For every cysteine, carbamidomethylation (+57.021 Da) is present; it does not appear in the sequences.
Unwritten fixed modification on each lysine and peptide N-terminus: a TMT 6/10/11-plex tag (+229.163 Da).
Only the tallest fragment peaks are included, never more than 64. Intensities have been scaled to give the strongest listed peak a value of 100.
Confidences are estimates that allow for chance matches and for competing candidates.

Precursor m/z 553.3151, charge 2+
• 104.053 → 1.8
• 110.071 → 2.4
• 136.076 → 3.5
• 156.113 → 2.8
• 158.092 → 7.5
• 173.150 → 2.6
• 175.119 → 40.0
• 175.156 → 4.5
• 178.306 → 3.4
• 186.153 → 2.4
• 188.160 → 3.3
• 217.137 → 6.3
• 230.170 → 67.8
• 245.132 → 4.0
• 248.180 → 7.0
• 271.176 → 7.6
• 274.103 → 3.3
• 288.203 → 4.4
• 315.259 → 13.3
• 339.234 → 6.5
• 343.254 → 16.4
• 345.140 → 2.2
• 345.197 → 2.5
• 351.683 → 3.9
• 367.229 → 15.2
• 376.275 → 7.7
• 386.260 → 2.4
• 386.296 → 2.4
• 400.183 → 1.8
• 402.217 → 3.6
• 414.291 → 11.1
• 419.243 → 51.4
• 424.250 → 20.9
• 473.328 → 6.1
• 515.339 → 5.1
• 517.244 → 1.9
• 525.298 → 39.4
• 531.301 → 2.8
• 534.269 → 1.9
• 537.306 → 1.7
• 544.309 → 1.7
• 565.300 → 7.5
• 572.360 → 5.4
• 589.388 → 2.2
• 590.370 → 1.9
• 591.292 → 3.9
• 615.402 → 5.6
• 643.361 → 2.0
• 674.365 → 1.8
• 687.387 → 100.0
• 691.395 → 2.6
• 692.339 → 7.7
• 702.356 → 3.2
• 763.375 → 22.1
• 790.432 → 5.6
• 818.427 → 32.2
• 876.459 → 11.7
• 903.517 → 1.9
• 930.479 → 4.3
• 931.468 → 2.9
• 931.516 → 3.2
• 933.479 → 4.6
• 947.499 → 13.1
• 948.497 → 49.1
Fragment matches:
- 175.119: y1+ +R
- 288.203: y2+ +L
- 419.243: y3+ +M
- 534.269: y4+ +D
- 591.292: y5+ +G
- 692.339: y6+ +T
- 763.375: y7+ +A
- 343.254: b1+ +L
- 414.291: b2+ +A
- 515.339: b3+ +T
- 572.360: b4+ +G
- 687.387: b5+ +D
- 818.427: b6+ +M
- 931.516: b7+ +L
- 158.092: y1-NH3+
- 271.176: y2-NH3+
- 402.217: y3-NH3+
- 517.244: y4-NH3+
- 315.259: a1+
- 386.296: a2+
- 790.432: a6+
- 903.517: a7+
- 544.309: precursor-H2O++
- 217.137: ML-CO internal
- 245.132: ML internal
- 274.103: TGD internal
- 345.140: ATGD internal
- 104.053: imm. M
- 230.170: whole tag
Ranking:
* LATGDMLR [secure, 99%]
Molecular formula: C44[13C]4H85N12[15N]O14S
Error: -0.7 ppm
Share of listed intensity explained: 63%
Bond coverage: 7 of 7
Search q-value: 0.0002
Organism: Mus musculus
Measured neutral mass: 1104.616 Da
Order taken from the database: none

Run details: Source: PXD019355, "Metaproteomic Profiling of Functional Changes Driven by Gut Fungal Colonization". The analysed material came from Mus musculus. Recorded for this sample: material: jejunal tissue. Protein cleavage by trypsin. Acquisition details: instrument Orbitrap Fusion Lumos, fragmentation HCD.